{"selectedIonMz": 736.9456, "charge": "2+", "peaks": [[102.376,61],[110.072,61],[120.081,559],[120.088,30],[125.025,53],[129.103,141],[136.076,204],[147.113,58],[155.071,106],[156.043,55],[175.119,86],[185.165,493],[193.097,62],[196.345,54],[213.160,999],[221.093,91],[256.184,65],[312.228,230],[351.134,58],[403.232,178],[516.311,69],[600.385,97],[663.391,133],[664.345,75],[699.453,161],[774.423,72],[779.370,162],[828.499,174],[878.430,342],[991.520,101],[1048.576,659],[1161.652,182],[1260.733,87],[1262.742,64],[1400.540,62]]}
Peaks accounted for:
mz,ion
136.076,Y immonium
175.119,y1
185.165,a2
193.097,internal GY-CO
213.160,b2
221.093,internal GY
312.228,b3
600.385,y6
699.453,y7
828.499,y8
1048.576,y10
1161.652,y11
1260.733,y12
Likeliest peptide: VLVIGYEVVAAAIR [99%]
PTMs: none
Formula: C69H117N17O18
Calculated monoisotopic mass: 1471.8762 Da
Backbone bonds with an ion: 7 of 13
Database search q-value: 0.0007
Observed mass: 1471.877 Da
Order not shown by the fragments: V1-L2, G5-Y6, V9-I13

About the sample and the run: Proteolysis was carried out with trypsin. The instrument used was Orbitrap Fusion. Charge deconvolution was applied to those fragments whose charge was readable.